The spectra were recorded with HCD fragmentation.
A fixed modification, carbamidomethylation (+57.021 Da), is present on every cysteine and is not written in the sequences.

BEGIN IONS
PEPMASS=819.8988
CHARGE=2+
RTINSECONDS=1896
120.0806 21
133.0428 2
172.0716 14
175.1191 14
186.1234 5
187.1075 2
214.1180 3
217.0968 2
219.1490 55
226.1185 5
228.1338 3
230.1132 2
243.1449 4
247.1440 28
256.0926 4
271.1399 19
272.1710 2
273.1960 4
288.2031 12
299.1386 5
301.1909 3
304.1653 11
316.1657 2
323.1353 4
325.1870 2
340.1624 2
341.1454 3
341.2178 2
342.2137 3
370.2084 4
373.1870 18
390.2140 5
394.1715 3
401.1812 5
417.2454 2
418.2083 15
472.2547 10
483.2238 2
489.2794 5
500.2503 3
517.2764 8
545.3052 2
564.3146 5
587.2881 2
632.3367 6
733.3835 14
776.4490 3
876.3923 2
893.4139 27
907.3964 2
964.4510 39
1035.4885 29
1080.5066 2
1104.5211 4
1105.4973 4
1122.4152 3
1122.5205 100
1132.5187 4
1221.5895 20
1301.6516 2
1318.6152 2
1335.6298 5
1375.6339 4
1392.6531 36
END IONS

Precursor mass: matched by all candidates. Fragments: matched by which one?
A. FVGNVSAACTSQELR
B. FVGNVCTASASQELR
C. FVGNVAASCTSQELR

Option A: FVGNVSAACTSQELR. Matched fragment ions of the b and y series: 17 for A, 13 for B and 15 for C.

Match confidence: very strong
Fragment assignments: 120.08 [immonium F] | 133.04 [immonium C(cam)] | 172.07 [internal-GN] | 175.12 [y1] | 186.12 [internal-NV-CO] | 187.11 [internal-VS] | 214.12 [internal-NV] | 219.15 [a2] | 230.11 [internal-SAA] | 247.14 [b2] | 271.14 [internal-VGN] | 288.20 [y2] | 304.17 [b3] | 370.21 [internal-VGNV] | 390.21 [a4] | 401.18 [b4-NH3] | 417.25 [y3] | 418.21 [b4] | 489.28 [a5] | 500.25 [b5-NH3] | 517.28 [b5] | 545.31 [y4] | 587.29 [b6-NH3] | 632.34 [y5] | 733.38 [y6] | 876.39 [y7-NH3] | 893.41 [y7] | 964.45 [y8] | 1035.49 [y9] | 1105.50 [y10-NH3] | 1122.52 [y10] | 1221.59 [y11] | 1318.62 [y12-NH3] | 1335.63 [y12] | 1375.63 [y13-NH3] | 1392.65 [y13]